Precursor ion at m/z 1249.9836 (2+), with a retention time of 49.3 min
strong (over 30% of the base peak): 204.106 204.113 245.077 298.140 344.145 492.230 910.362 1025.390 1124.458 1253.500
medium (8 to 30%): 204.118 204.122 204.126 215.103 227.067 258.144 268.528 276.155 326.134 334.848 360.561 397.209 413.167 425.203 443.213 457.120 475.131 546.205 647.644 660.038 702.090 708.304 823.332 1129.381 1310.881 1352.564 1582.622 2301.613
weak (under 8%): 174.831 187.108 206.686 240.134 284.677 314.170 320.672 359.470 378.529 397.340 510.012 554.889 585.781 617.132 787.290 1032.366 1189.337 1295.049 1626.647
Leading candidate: EDVVDDDEDDVEVDSDSESEEK
Reliability: confident
PTMs: none
Elemental formula: C97H147N23O54
Error: +2.5 ppm
Intensity explained: 59%
Bond coverage: 14 of 21
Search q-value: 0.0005
Labelled peaks:
m/z 245.077: b2
m/z 344.145: b3
m/z 1025.390: y9
m/z 1124.458: y10
m/z 1253.500: y11
m/z 910.362: y8
m/z 492.230: y4
m/z 708.304: y6
m/z 443.213: b4
m/z 425.203: b4-H2O
m/z 326.134: b3-H2O
m/z 227.067: b2-H2O
m/z 475.131: internal-DDDE
m/z 258.144: y2-H2O
m/z 823.332: y7
m/z 1582.622: y14
m/z 1352.564: y12
m/z 276.155: y2
m/z 1129.381: b10-H2O
m/z 215.103: internal-DV
m/z 1032.366: b9
m/z 187.108: internal-DV-CO
m/z 314.170: internal-DVV

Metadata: Proteins were subjected to digestion with trypsin. The mass spectrometer used for acquisition was Q Exactive.